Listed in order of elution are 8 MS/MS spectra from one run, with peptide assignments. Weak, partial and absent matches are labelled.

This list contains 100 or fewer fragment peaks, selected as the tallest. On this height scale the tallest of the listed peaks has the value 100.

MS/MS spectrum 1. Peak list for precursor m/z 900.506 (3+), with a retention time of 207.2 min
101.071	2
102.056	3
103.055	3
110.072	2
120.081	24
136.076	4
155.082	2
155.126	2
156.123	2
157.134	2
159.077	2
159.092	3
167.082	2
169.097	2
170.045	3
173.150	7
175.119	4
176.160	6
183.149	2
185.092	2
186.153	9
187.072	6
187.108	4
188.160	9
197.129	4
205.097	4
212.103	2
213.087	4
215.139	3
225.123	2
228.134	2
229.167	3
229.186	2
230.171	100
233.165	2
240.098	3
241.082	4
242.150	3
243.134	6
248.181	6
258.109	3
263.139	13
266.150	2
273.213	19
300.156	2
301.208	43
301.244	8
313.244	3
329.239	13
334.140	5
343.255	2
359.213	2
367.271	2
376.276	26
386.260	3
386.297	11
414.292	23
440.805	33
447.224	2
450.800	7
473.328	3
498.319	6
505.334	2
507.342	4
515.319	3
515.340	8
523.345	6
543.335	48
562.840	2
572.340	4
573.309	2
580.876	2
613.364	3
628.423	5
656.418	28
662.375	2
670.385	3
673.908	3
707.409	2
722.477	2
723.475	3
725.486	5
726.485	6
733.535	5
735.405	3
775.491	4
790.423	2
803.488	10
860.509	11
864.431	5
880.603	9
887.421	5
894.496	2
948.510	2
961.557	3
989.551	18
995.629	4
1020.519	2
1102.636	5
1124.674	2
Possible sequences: {"[TMT6plex]-AIELFGEIQENTEDFK[TMT6plex]K[TMT6plex] as its M+1 isotope": "99%"}
Modified residues: a TMT 6/10/11-plex tag on the N-terminus, a TMT 6/10/11-plex tag on K16 and a TMT 6/10/11-plex tag on K17
Calculated monoisotopic mass: 2697.4834 Da
Fragment ions: 230.171 = cleaved tag, 543.335 = b3, 301.208 = b1, 440.805 = y3 2+, 656.418 = b4, 376.276 = y1, 120.081 = immonium F, 414.292 = b2, 273.213 = a1, 989.551 = b7, 860.509 = b6, 386.297 = a2, 803.488 = b5, 880.603 = y3, 515.340 = a3, 498.319 = y4 2+, 243.134 = internal-IE, 187.072 = internal-GE, 334.140 = internal-FGE, 733.535 = y2, 1102.636 = b8, 628.423 = a4, 205.097 = internal-FG, 995.629 = y4, 775.491 = a5, 961.557 = a7, 215.139 = internal-IE-CO, 670.385 = y7 2+, 242.150 = internal-IQ, 613.364 = y6 2+, 240.098 = internal-QE-H2O, 258.109 = internal-QE, 102.056 = immonium E, 1124.674 = y5, 505.334 = internal-FK[TMT6plex], 894.496 = precursor-NH3 3+, 101.071 = immonium Q, 225.123 = internal-IE-H2O, 367.271 = y2 2+, 159.077 = internal-GE-CO, 948.510 = y12 2+, 447.224 = internal-ELFG, 300.156 = internal-GEI, 562.840 = y5 2+, 790.423 = y9-NH3 2+

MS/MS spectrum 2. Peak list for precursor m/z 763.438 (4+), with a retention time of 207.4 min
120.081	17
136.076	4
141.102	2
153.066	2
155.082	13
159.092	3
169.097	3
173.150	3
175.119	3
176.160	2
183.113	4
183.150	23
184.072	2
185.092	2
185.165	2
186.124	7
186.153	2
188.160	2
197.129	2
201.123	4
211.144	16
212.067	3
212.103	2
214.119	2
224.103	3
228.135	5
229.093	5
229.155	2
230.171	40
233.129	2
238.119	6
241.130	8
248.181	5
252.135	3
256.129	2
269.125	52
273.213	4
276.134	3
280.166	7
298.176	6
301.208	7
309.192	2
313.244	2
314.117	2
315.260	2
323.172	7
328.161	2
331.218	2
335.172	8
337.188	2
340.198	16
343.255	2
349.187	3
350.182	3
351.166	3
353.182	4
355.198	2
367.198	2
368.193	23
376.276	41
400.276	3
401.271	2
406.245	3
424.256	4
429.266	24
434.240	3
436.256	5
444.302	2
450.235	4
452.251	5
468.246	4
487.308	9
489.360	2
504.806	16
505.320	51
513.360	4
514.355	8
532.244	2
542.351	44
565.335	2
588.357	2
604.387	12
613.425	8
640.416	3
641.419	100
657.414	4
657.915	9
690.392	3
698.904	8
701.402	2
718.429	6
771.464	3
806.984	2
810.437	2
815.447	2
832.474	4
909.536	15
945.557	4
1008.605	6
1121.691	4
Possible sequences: {"[TMT6plex]-AQLVPGNVLPLSSM[Oxidation]PPGTVINNVEK[TMT6plex] as its M+2 isotope": "95%"}
Modified residues: a TMT 6/10/11-plex tag on the N-terminus, oxidation on M14 and a TMT 6/10/11-plex tag on K25
Calculated monoisotopic mass: 3047.7095 Da
Fragment ions: 641.419 = b4, 269.125 = internal-PGN, 505.320 = y2, 542.351 = b3, 376.276 = y1, 230.171 = cleaved tag, 429.266 = b2, 368.193 = internal-VPGN, 183.150 = internal-LP-CO, 211.144 = internal-LP, 909.536 = b7, 155.082 = internal-PG, 604.387 = y3, 487.308 = y2-H2O, 514.355 = a3, 698.904 = y11 2+, 613.425 = a4, 301.208 = b1, 280.166 = internal-PLS-H2O, 186.124 = internal-NV-CO, 298.176 = internal-PLS, 238.119 = internal-PGT-H2O, 1008.605 = b8, 718.429 = y4, 452.251 = internal-PPGTV, 228.135 = internal-IN, 229.093 = internal-NN, 424.256 = internal-NVLP, 1121.691 = b9, 832.474 = y5, 353.182 = internal-PPGT, 273.213 = a1, 183.113 = internal-LS-H2O, 945.557 = y6, 201.123 = internal-LS, 252.135 = internal-PPG, 690.392 = y11-NH3 2+, 401.271 = a2, 214.119 = internal-NV, 197.129 = internal-VP, 815.447 = y5-NH3, 355.198 = internal-PGTV, 256.129 = internal-PGT, 565.335 = internal-PPGTVI, 532.244 = internal-PLSSM[Oxidation], 701.402 = y4-NH3, 328.161 = internal-NNV

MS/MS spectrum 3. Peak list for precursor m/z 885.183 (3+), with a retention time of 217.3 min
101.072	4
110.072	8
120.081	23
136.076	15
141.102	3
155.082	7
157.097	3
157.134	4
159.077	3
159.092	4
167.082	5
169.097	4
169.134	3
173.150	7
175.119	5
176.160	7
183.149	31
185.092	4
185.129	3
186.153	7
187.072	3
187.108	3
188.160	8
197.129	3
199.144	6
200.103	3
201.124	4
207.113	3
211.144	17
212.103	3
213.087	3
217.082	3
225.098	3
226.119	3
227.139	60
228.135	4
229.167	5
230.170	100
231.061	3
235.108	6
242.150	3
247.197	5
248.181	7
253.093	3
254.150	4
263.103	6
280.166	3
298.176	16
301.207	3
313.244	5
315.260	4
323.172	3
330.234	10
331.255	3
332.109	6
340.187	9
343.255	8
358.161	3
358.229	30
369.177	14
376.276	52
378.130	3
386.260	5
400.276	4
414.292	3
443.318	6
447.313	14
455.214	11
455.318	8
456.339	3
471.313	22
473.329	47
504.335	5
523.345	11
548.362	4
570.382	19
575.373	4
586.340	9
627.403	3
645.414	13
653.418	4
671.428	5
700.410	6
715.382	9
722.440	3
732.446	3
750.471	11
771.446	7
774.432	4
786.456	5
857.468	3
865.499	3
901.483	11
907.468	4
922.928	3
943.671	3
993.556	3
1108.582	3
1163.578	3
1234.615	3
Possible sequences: {"[TMT6plex]-QIVTDDFDALYAQLK[TMT6plex]PK[TMT6plex] as its M+1 isotope": "99%"}
Modified residues: a TMT 6/10/11-plex tag on the N-terminus, a TMT 6/10/11-plex tag on K15 and a TMT 6/10/11-plex tag on K17
Calculated monoisotopic mass: 2651.5143 Da
Fragment ions: 230.170 = cleaved tag, 376.276 = y1, 473.329 = y2, 358.229 = b1, 120.081 = immonium F, 471.313 = b2, 570.382 = b3, 136.076 = immonium Y, 901.483 = b6, 330.234 = a1, 455.318 = y2-H2O, 443.318 = a2, 332.109 = internal-TDD, 671.428 = b4, 786.456 = b5, 101.072 = immonium Q, 653.418 = y7 2+, 1163.578 = b8, 378.130 = internal-DDF, 1234.615 = b9, 943.671 = y4

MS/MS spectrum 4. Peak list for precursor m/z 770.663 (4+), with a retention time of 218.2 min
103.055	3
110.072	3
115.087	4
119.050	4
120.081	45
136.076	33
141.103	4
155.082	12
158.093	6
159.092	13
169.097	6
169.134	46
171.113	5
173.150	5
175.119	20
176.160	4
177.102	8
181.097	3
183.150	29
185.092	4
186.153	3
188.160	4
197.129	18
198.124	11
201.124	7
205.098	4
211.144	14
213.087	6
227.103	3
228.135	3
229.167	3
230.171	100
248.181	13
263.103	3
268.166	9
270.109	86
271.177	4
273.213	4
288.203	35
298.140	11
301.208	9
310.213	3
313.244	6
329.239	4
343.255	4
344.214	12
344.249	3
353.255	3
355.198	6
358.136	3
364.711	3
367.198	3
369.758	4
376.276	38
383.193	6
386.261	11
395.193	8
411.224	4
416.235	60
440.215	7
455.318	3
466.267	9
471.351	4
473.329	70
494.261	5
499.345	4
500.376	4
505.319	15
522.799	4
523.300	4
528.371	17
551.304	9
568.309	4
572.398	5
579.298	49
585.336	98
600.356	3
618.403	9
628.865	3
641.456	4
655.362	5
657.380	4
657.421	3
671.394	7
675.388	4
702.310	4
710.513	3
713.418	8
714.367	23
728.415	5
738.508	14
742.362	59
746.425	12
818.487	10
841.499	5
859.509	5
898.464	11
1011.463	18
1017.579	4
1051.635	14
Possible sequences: {"[TMT6plex]-ADYYPGDLGFDPLGLK[TMT6plex]PTDPAELR as its M+1 isotope": "99%"}
Modified residues: a TMT 6/10/11-plex tag on the N-terminus and a TMT 6/10/11-plex tag on K16
Calculated monoisotopic mass: 3077.6115 Da
Fragment ions: 230.171 = cleaved tag, 585.336 = y5, 270.109 = internal-PGD, 416.235 = b2, 742.362 = b4, 579.298 = b3, 120.081 = immonium F, 288.203 = y2, 136.076 = immonium Y, 714.367 = a4, 175.119 = y1, 1011.463 = b7, 528.371 = internal-GLK[TMT6plex], 738.508 = internal-PLGLK[TMT6plex], 898.464 = y8, 298.140 = internal-PAE, 818.487 = y13 2+, 551.304 = a3, 301.208 = b1, 268.166 = internal-PLG, 713.418 = y11 2+, 440.215 = internal-PGDLG, 671.394 = internal-K[TMT6plex]PTD, 158.093 = y1-NH3, 383.193 = internal-PGDL, 568.309 = y5-NH3, 641.456 = internal-LGLK[TMT6plex], 273.213 = a1, 411.224 = internal-PAEL, 271.177 = y2-NH3

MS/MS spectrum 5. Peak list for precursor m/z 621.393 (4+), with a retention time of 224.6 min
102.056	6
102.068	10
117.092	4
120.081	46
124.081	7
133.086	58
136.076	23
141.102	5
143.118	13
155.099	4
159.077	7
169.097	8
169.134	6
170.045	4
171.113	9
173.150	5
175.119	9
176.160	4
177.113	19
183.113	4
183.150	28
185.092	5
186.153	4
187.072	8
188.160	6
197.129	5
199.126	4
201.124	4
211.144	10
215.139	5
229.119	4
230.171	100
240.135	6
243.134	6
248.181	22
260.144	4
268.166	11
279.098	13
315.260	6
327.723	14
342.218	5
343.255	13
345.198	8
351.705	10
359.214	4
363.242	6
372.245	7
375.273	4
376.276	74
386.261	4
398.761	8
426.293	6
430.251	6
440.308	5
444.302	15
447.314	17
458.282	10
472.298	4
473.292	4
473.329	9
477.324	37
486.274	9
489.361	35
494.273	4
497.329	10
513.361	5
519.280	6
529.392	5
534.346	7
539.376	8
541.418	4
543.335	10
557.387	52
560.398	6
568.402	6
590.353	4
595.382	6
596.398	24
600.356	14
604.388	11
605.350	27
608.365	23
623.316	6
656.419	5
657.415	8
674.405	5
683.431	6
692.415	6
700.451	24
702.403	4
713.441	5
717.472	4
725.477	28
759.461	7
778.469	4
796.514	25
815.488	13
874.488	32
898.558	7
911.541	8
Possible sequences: {"[TMT6plex]-ITLPAAVADPIK[TMT6plex]DLDLK[TMT6plex] as its M+2 isotope": "99%"}
Modified residues: a TMT 6/10/11-plex tag on the N-terminus, a TMT 6/10/11-plex tag on K12 and a TMT 6/10/11-plex tag on K17
Calculated monoisotopic mass: 2479.5234 Da
Fragment ions: 230.171 = cleaved tag, 376.276 = y1, 557.387 = b3, 489.361 = y2, 725.477 = b5, 796.514 = b6, 700.451 = y8 2+, 444.302 = b2, 343.255 = b1, 604.388 = y3, 539.376 = b3-H2O, 911.541 = internal-PIK[TMT6plex]DLD, 568.402 = internal-PIK[TMT6plex], 595.382 = y6 2+, 240.135 = internal-PAA, 426.293 = b2-H2O, 683.431 = internal-DPIK[TMT6plex], 315.260 = a1, 529.392 = a3, 713.441 = y16 3+, 717.472 = y4

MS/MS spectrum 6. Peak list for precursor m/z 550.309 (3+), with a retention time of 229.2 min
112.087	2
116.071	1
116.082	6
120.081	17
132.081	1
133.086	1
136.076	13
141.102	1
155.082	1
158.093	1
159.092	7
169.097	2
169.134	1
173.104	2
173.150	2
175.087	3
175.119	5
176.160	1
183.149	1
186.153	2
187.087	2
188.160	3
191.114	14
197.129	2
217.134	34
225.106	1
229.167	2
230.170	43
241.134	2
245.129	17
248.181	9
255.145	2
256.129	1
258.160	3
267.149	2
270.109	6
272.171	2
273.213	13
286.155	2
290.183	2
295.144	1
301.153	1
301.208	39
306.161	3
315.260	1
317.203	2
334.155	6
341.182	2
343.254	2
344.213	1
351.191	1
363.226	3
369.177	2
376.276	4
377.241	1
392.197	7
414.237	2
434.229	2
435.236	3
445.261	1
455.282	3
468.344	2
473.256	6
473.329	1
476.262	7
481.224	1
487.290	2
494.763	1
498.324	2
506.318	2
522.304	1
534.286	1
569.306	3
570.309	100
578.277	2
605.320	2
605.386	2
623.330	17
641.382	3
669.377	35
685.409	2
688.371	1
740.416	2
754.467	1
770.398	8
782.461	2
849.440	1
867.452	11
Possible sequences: {"[TMT6plex]-APGDVIPFFW[Oxidation]VR": "55%", "something unlisted": "45%"}
Fragment ions: 570.309 = b4, 230.170 = cleaved tag, 301.208 = b1, 669.377 = b5, 217.134 = internal-PF-CO, 245.129 = internal-PF, 120.081 = immonium F, 623.330 = y4, 273.213 = a1, 867.452 = y6, 770.398 = y5, 392.197 = internal-PFF, 476.262 = y3, 159.092 = immonium W, 270.109 = internal-PGD, 175.119 = y1, 455.282 = b3, 641.382 = a5, 267.149 = internal-FF-CO, 369.177 = internal-PGDV, 605.320 = y4-H2O, 434.229 = y6 2+, 112.087 = immonium R-NH3, 782.461 = b6, 754.467 = a6, 155.082 = internal-PG, 158.093 = y1-NH3, 295.144 = internal-FF

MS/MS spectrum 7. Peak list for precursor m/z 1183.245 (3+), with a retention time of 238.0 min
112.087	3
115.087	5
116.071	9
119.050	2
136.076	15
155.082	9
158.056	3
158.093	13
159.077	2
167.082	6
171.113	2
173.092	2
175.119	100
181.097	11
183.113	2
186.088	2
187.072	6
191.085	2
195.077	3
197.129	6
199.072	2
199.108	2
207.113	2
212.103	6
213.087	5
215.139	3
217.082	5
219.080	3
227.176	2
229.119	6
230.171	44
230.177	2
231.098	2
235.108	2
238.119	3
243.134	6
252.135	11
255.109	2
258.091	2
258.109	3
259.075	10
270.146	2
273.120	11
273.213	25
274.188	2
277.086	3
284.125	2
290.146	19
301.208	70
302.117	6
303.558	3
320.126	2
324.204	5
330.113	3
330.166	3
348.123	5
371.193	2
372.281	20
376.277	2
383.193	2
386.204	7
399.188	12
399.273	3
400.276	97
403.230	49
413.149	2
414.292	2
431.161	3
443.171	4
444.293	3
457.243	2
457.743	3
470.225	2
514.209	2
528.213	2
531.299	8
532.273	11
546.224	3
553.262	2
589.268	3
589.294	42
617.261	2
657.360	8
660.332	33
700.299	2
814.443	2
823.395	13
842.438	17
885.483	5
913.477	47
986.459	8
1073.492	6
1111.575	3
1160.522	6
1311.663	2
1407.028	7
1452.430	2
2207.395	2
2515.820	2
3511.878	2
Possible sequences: {"[TMT6plex]-AVPC[Carbamidomethyl]GQAPTAEM[Oxidation]ATELASELLSSYYAGELDR as its M+2 isotope": "99%"}
Modified residues: a TMT 6/10/11-plex tag on the N-terminus, carbamidomethylation on C4 and oxidation on M12
Calculated monoisotopic mass: 3544.6905 Da
Fragment ions: 175.119 = y1, 400.276 = b2, 301.208 = b1, 403.230 = y3, 913.477 = b7, 230.171 = cleaved tag, 589.294 = y5, 660.332 = y6, 273.213 = a1, 372.281 = a2, 290.146 = y2, 842.438 = b6, 136.076 = immonium Y, 823.395 = y7, 158.093 = y1-NH3, 399.188 = internal-PTAE, 273.120 = y2-NH3, 532.273 = y4, 252.135 = internal-APT-H2O, 181.097 = internal-PT-H2O, 259.075 = internal-EM[Oxidation]-H2O, 155.082 = internal-TA-H2O, 986.459 = y8, 657.360 = b4, 386.204 = y3-NH3, 197.129 = internal-VP, 187.072 = internal-GE, 1160.522 = y10, 243.134 = internal-EL, 302.117 = internal-M[Oxidation]AT-H2O, 229.119 = internal-LD, 1073.492 = y9, 885.483 = a7, 348.123 = internal-AEM[Oxidation], 213.087 = internal-TE-H2O, 217.082 = internal-SE, 443.171 = internal-PC[Carbamidomethyl]GQ, 330.113 = internal-AEM[Oxidation]-H2O, 219.080 = internal-M[Oxidation]A, 277.086 = internal-EM[Oxidation], 546.224 = internal-PTAEM[Oxidation], 112.087 = immonium R-NH3, 330.166 = internal-SEL, 1111.575 = b9, 258.109 = internal-AGE, 215.139 = internal-EL-CO, 159.077 = internal-AS, 231.098 = internal-TE, 235.108 = internal-YA, 199.108 = internal-PT, 320.126 = internal-M[Oxidation]AT, 617.261 = internal-PTAEM[Oxidation]A, 814.443 = a6, 199.072 = internal-SE-H2O, 173.092 = internal-TA, 171.113 = internal-PT-CO, 258.091 = internal-PC[Carbamidomethyl], 514.209 = internal-PC[Carbamidomethyl]GQA, 270.146 = internal-APT, 186.088 = internal-GQ, 371.193 = internal-AGEL, 1311.663 = b11, 191.085 = internal-M[Oxidation]A-CO, 207.113 = internal-YA-CO, 227.176 = internal-LL

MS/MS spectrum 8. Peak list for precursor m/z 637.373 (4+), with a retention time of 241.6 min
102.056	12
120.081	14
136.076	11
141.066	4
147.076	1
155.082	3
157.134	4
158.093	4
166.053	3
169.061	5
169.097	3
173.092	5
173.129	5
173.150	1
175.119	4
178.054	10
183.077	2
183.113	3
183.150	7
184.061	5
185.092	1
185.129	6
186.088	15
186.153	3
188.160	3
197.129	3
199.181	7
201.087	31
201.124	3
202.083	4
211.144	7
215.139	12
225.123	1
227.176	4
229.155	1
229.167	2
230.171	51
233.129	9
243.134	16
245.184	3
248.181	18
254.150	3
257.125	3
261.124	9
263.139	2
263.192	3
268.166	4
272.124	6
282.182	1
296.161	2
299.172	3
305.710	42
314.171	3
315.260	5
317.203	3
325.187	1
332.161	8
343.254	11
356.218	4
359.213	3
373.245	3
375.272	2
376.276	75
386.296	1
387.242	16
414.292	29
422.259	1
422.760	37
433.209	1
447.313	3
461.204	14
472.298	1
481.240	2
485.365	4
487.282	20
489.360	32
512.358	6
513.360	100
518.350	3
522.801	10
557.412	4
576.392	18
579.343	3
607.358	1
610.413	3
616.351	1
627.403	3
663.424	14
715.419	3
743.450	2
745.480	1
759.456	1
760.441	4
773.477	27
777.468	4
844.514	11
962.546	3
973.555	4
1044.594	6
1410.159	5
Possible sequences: {"[TMT6plex]-IAVPYAEALLELANANSSLK[TMT6plex] as its M+1 isotope": "99%"}
Modified residues: a TMT 6/10/11-plex tag on the N-terminus and a TMT 6/10/11-plex tag on K20
Calculated monoisotopic mass: 2544.4569 Da
Fragment ions: 513.360 = b3, 376.276 = y1, 230.171 = cleaved tag, 489.360 = y2, 201.087 = internal-AE, 414.292 = b2, 773.477 = b5, 576.392 = y3, 243.134 = internal-LE, 186.088 = internal-AN, 461.204 = internal-PYAE, 663.424 = y4, 102.056 = immonium E, 215.139 = internal-LE-CO, 136.076 = immonium Y, 343.254 = b1, 844.514 = b6, 233.129 = internal-PY-CO, 261.124 = internal-PY, 332.161 = internal-PYA, 199.181 = internal-LL-CO, 272.124 = internal-AEA, 1044.594 = b8, 185.129 = internal-AL, 173.129 = internal-SL-CO, 173.092 = internal-AE-CO, 315.260 = a1, 158.093 = internal-AN-CO, 777.468 = y5, 157.134 = internal-AL-CO, 485.365 = a3, 227.176 = internal-LL, 268.166 = internal-AVP, 202.083 = internal-NS, 973.555 = b7, 356.218 = internal-LLE, 760.441 = y5-NH3, 197.129 = internal-VP, 299.172 = internal-LAN, 183.113 = internal-SL-H2O, 610.413 = b4, 314.171 = internal-EAL, 257.125 = internal-ANA, 245.184 = y2 2+, 201.124 = internal-SL, 962.546 = y7, 183.077 = internal-AE-H2O, 296.161 = internal-EAL-H2O, 745.480 = a5, 225.123 = internal-LE-H2O, 386.296 = a2, 759.456 = y5-H2O

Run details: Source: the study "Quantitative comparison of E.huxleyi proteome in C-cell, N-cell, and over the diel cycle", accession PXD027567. The origin of the sample is Emiliania huxleyi. The enzyme used for digestion was trypsin. The instrument was Q Exactive HF, and the fragmentation method was HCD.